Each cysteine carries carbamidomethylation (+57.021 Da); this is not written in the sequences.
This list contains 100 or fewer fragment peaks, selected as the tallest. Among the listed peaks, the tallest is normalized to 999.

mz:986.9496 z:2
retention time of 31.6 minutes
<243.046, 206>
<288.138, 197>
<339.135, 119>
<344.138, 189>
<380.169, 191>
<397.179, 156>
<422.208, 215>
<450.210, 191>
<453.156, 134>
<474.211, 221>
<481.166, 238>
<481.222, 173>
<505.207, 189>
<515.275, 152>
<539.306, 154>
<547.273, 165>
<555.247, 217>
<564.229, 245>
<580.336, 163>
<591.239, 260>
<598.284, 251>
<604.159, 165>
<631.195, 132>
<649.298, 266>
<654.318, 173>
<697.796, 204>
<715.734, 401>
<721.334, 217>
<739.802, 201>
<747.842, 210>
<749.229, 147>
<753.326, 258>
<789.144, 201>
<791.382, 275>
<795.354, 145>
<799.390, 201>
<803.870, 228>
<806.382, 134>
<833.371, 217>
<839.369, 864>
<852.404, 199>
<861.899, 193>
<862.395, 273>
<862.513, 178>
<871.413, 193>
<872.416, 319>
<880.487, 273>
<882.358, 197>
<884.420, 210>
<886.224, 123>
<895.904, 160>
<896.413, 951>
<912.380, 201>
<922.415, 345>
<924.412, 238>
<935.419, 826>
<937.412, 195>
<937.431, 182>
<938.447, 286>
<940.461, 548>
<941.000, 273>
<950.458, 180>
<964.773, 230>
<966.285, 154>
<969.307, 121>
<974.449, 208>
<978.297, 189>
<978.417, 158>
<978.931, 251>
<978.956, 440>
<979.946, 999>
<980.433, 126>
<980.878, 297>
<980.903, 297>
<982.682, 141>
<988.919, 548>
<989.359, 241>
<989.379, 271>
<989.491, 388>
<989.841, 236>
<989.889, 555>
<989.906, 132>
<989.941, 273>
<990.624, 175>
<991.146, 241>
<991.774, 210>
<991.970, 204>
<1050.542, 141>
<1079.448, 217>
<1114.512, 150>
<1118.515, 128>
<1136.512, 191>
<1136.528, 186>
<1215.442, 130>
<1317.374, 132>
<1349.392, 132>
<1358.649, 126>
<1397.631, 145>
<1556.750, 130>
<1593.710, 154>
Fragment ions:
591.239: y5
950.458: y8 +LFV
938.447: y19^2
450.210: b5
649.298: b8 +GAA
1136.528: b13
896.413: b19^2
1118.515: b13-H2O
852.404: b18-NH3^2
422.208: a5
Hits:
#1 PSGHAGAAASESLFVSNHAY [possible, 45%]
Precursor neutral mass: 1971.885 Da

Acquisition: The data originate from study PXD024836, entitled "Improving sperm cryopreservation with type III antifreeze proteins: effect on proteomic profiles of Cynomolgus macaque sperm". Sample details: organism: Macaca fascicularis; material: sperm. The proteins were cleaved with trypsin. The data come from timsTOF Pro.